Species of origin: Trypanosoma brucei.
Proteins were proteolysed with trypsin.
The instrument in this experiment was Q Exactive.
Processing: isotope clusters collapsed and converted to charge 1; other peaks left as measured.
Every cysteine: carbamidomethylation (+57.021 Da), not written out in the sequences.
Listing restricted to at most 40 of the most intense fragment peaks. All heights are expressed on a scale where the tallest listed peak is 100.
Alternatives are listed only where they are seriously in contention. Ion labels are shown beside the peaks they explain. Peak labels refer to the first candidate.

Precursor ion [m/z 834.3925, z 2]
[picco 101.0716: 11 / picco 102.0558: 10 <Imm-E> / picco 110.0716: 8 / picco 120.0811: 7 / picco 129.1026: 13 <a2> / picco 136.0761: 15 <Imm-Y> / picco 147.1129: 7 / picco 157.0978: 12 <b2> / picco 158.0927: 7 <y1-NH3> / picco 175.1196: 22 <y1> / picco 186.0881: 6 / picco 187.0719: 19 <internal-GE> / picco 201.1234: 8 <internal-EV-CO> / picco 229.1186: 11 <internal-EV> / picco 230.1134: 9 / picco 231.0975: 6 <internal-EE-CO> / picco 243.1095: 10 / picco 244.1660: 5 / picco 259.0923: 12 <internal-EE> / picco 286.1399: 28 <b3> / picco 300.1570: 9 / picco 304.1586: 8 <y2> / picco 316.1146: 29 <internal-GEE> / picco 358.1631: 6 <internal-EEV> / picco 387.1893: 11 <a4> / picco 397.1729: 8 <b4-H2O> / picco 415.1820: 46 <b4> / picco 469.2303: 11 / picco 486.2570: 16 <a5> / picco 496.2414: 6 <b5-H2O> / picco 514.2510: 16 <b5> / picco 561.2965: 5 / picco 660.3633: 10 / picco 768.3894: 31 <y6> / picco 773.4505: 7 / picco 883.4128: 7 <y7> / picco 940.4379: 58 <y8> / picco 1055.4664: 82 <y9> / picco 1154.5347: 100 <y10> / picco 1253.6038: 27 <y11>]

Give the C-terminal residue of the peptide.
Arginine, symbol R.

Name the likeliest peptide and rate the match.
{"VGEEVVDGDSYTLER": 0.99}

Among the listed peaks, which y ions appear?
y1, y2, y6, y7, y8, y9, y10 and y11.

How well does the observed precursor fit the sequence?
theoretical_mz=834.3916; error=+1.1 ppm.